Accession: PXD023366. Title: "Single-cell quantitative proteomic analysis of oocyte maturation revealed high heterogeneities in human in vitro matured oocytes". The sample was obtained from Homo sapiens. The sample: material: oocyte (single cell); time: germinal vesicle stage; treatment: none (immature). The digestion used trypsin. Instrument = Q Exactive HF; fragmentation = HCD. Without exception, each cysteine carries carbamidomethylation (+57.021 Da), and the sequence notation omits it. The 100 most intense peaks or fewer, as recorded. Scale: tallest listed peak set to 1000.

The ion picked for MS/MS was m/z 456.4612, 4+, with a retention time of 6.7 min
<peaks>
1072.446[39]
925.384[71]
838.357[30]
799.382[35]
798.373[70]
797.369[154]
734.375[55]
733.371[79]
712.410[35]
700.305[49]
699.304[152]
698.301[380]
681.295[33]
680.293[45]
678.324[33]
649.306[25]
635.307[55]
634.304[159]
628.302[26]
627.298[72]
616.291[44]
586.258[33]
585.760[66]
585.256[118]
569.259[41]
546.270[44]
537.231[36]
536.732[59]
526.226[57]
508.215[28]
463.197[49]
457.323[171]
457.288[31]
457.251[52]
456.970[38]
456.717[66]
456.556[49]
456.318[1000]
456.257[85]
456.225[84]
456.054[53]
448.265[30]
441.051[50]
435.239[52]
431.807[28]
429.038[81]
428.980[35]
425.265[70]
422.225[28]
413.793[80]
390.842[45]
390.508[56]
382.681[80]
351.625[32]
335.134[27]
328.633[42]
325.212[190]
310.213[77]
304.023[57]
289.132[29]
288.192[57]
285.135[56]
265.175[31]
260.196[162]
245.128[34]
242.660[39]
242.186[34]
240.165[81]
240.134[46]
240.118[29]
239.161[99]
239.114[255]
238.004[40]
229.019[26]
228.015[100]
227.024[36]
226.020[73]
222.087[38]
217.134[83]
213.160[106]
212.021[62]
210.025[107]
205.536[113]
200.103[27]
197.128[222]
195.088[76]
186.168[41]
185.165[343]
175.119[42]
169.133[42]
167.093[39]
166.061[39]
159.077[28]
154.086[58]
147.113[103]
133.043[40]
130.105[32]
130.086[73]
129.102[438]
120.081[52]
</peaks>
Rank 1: THTGEKPFSCNECKK
Chance of being right: 99%
Theoretical neutral mass: 1821.8138 Da
Matched intensity: 22%
Cleavages seen: 9 of 14
Protein: Zinc finger protein 840 (ZNF840P, A6NDX5)
Residues: 354-368
Precursor neutral mass: 1821.816 Da
Fragment annotation: [(129.102, "y_1-H2O"), (239.114, "b_2"), (585.256, "y_9(2+)"), (147.113, "y_1"), (130.086, "y_1-NH3"), (925.384, "y_7"), (585.760, "y_9(2+)+i"), (536.732, "y_8(2+)"), (526.226, "b_5"), (390.508, "y_9(3+)"), (435.239, "y_3"), (120.081, "imm F"), (463.197, "y_7(2+)"), (390.842, "y_9(3+)+i"), (546.270, "y_4-H2O"), (133.043, "imm C(cam)"), (1072.446, "y_8"), (537.231, "y_8(2+)+i"), (678.324, "y_5"), (586.258, "y_9(2+)+2i"), (130.105, "y_1-H2O+i"), (838.357, "y_6"), (240.118, "b_2+i"), (508.215, "b_5-H2O"), (649.306, "y_10(2+)")]
Probable second peptide in the scan: IVEM[Oxidation]STSK (2+), giving b_2 213.160, y_4 422.225, y_5 569.259, y_6 698.301, y_7 797.369